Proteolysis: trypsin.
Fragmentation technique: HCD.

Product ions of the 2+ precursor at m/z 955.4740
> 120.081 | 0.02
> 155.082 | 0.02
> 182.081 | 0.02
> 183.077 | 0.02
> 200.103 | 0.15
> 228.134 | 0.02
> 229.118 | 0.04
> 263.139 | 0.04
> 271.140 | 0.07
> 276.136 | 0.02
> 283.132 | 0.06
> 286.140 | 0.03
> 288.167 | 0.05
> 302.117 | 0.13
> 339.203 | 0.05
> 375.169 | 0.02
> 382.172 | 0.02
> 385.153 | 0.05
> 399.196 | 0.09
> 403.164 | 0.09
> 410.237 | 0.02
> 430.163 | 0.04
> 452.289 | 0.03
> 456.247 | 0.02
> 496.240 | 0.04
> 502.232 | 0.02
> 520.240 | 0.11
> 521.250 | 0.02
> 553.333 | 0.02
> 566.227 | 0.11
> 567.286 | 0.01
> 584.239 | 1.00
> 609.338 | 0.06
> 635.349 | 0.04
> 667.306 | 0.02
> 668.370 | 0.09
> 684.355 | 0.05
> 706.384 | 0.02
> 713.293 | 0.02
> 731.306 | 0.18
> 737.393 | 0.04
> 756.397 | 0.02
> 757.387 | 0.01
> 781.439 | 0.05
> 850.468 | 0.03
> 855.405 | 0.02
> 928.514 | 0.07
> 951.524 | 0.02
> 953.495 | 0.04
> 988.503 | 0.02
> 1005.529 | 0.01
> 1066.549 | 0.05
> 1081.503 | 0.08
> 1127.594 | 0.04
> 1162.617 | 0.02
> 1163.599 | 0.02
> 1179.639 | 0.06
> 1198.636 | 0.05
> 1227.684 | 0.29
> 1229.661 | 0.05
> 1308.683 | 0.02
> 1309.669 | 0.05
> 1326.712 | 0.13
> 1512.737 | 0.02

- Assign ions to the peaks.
  182.08 y1 +Y, 283.13 y2 +T, 430.16 y3 +M(ox), 584.24 y5 +PG, 731.31 y6 +F, 200.10 b2 +AQ, 271.14 b3 +A, 399.20 b4 +Q, 609.34 b6 +PI, 737.39 b7 +Q, 850.47 b8 +L, 951.52 b9 +T, 1066.55 b10 +D, 1179.64 b11 +L, 1326.71 b12 +F, 520.24 y5-64, 566.23 y5-18, 667.31 y6-64, 713.29 y6-18, 183.08 b2-17, 382.17 b4-17, 1162.62 b11-17, 1308.68 b12-18, 1309.67 b12-17, 155.08 int. PG, 229.12 int. DL, 302.12 int. PGM(ox), 339.20 int. QPI, 403.16 int. PGM(ox)T, 410.24 int. AQPI, 452.29 int. PIQL, 553.33 int. PIQLT, 120.08 imm. F

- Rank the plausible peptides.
  - AQAQPIQLTDLFPGM(ox)TY [secure, 98%]

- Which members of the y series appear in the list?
  y1, y2, y3, y5 and y6.

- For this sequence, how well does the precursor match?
  The m/z calculates to 955.4719, so the error is +2.2 ppm.

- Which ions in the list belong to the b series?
  b2, b3, b4, b6, b7, b8, b9, b10, b11 and b12.